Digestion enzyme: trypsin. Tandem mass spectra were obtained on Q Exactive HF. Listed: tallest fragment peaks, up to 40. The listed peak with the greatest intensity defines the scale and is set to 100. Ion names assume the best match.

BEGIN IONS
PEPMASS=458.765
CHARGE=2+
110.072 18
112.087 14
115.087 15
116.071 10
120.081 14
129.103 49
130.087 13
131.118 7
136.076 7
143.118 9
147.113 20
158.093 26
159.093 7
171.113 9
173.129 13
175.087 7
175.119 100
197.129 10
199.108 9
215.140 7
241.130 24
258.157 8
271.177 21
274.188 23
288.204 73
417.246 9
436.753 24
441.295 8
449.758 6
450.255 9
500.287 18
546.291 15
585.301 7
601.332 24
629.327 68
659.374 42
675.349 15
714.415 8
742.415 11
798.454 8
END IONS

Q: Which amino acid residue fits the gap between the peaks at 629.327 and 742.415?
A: The two peaks differ by 113.088; this matches leucine or isoleucine (L/I), residue mass 113.084.

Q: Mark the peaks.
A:
ion	m/z
R-NH3 immonium	112.087
y1-NH3	158.093
y1	175.119
b2-NH3	241.130
b2	258.157
y2-NH3	271.177
y2	288.204
y3	417.246
precursor-H2O 2+	449.758
precursor-NH3 2+	450.255
b4	500.287
y4	546.291
a5	601.332
b5	629.327
y5	659.374
a6	714.415
b6	742.415
y6-NH3	798.454

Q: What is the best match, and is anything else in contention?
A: TRLEEIR 0.99

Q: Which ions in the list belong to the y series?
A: y1, y2, y3, y4 and y5.

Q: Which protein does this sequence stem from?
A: Deoxyribose-phosphate aldolase (DERA, Q9Y315), residues 138 to 144 (not unique: other genes encoding it, 1).

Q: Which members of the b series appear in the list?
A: b2, b4, b5 and b6.